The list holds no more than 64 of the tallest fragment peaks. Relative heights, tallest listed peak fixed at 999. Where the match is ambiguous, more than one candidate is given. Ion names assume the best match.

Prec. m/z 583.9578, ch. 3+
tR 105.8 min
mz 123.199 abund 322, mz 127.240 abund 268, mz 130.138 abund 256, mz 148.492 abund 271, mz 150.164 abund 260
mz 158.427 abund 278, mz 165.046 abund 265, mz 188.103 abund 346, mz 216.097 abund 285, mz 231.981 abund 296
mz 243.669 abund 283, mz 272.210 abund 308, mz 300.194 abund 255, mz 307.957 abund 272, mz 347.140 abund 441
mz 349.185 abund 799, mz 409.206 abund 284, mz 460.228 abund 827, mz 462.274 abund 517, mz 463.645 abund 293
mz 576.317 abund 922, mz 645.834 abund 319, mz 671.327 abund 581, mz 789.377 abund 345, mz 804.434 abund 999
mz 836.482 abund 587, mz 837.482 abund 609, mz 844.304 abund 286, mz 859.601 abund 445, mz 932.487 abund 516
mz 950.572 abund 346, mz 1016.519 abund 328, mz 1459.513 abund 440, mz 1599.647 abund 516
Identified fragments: 347.140 -> b3 | 349.185 -> y3 | 460.228 -> b4 | 462.274 -> y4 | 576.317 -> y5 | 645.834 -> y10++ | 671.327 -> b6 | 804.434 -> y6 | 932.487 -> y7
Ranked matches:
* M(ox)AQIPNFQK(succ)NLSSR, probability 0.99
Modified residues: oxidation on M1 and succinylation on K9 | Chemical formula: C74H120N22O25S | Monoisotopic mass: 1748.8516 Da | Matched intensity: 41% | Cleavages seen: 8 of 13 | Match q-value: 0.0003 | From protein: Rotenone-insensitive NADH-ubiquinone oxidoreductase, mitochondrial (NDI1, P32340) | Protein positions: 410-423 | Species: Saccharomyces cerevisiae | Order not shown by the fragments: M1-Q3, P5-N6, S12-R14

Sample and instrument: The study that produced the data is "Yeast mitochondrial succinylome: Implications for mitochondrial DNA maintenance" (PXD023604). The biological source of the sample is Saccharomyces cerevisiae. Sample details: material: mitochondria (mitoplasts); genotype: wild type; extract: anti-succinyllysine enrichment. Digestion protease: trypsin. How were the spectra acquired? On LTQ Orbitrap Elite, using HCD.